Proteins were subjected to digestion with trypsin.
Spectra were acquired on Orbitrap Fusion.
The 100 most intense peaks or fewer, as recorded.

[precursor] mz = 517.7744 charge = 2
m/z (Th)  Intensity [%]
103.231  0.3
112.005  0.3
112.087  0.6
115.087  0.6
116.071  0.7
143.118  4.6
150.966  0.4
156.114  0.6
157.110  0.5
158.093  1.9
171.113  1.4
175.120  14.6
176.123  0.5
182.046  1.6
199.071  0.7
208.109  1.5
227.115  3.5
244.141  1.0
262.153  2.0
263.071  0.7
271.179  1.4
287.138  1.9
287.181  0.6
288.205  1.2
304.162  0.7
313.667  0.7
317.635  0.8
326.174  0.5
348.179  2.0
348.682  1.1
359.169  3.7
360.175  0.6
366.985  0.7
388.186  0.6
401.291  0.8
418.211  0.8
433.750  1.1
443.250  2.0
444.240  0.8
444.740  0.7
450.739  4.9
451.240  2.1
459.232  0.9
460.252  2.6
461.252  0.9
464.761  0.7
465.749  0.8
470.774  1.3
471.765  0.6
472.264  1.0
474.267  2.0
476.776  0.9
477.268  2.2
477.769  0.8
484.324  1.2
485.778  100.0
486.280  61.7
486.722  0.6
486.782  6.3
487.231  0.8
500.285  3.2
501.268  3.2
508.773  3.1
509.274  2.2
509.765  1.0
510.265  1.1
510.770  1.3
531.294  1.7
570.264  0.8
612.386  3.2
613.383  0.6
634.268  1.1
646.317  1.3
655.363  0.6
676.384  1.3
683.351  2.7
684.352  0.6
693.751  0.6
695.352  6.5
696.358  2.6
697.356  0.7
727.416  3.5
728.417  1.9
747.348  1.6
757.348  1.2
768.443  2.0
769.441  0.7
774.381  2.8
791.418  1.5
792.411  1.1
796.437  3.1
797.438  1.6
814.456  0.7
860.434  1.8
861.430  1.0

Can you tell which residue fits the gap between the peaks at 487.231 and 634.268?
Between the peaks lies a gap of 147.037, matching methionine (M) with oxidation, for which the residue mass is 147.035.

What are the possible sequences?
SRDQM[Oxidation]LLR
Estimated confidence: firm

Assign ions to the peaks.
  112.087 immonium R-NH3
  157.110 y1-H2O
  158.093 y1-NH3
  175.120 y1
  176.123 y1 13C
  227.115 b2-NH3
  244.141 b2
  271.179 y2-NH3
  288.205 y2
  317.635 b5++
  359.169 b3
  360.175 b3 13C
  401.291 y3
  459.232 a4
  465.749 y7-NH3++
  474.267 y7++
  484.324 y4-CH4SO
  485.778 p-CH4SO++
  486.280 p-CH4SO++ 13C
  486.782 p-CH4SO++ 13C2
  487.231 b4
  508.773 p-H2O++
  509.274 p-H2O++ 13C
  531.294 y4-NH3
  570.264 b5-CH4SO
  612.386 y5-CH4SO
  634.268 b5
  676.384 y5
  683.351 b6-CH4SO
  684.352 b6-CH4SO 13C
  727.416 y6-CH4SO
  728.417 y6-CH4SO 13C
  747.348 b6
  774.381 y6-NH3
  791.418 y6
  796.437 b7-CH4SO
  797.438 b7-CH4SO 13C
  860.434 b7
  861.430 b7 13C

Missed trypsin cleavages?
1, located after R2.

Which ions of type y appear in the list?
y1, y2, y3, y5, y6 and y7.

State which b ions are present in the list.
b2, b3, b4, b5, b6 and b7.

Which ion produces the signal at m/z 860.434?
That peak, m/z 860.434, is b7: the first 7 residues (SRDQMLL), charge 1+.